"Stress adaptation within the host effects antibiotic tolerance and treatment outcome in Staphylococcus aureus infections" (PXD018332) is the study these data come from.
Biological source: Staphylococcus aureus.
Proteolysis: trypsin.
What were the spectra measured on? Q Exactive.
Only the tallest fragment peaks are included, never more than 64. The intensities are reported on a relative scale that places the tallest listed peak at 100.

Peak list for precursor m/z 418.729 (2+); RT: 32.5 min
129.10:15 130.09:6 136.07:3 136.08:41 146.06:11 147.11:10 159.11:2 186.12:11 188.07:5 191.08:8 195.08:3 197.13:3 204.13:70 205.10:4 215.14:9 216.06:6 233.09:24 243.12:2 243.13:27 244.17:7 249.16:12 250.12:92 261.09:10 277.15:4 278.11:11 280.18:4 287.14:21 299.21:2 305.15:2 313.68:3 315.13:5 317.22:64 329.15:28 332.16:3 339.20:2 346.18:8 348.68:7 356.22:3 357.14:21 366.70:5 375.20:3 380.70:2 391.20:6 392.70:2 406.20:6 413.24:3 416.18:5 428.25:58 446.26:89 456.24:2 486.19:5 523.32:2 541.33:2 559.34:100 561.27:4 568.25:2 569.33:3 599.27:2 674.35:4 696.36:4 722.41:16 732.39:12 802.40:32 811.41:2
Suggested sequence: NYIEIGK [very strong]
Modifications: none; Elemental formula: C38H61N9O12; Matched intensity: 71%; Backbone bonds with an ion: 6 of 6; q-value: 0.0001; Source protein: 1-pyrroline-5-carboxylate dehydrogenase (rocA, P63939); Position in protein: 372-378; Neutral mass: 835.443 Da
Fragment annotation: 129.10 = y1-H2O, 130.09 = y1-NH3, 136.08 = Y immonium, 147.11 = y1, 186.12 = y2-H2O, 204.13 = y2, 215.14 = internal IE-CO, 243.13 = internal IE, 249.16 = internal YI-CO, 250.12 = a2, 261.09 = b2-NH3, 277.15 = internal YI, 278.11 = b2, 280.18 = y5^2, 299.21 = y3-H2O, 317.22 = y3, 356.22 = internal IEI, 391.20 = b3, 406.20 = internal YIE, 413.24 = internal IEIG, 428.25 = y4-H2O, 446.26 = y4, 541.33 = y5-H2O, 559.34 = y5, 722.41 = y6
Apparently also in the isolation window: EESVHLADMPK [z=3] - 244.17 = y2, 375.20 = y3, 561.27 = y5, 674.35 = y6, 811.41 = y7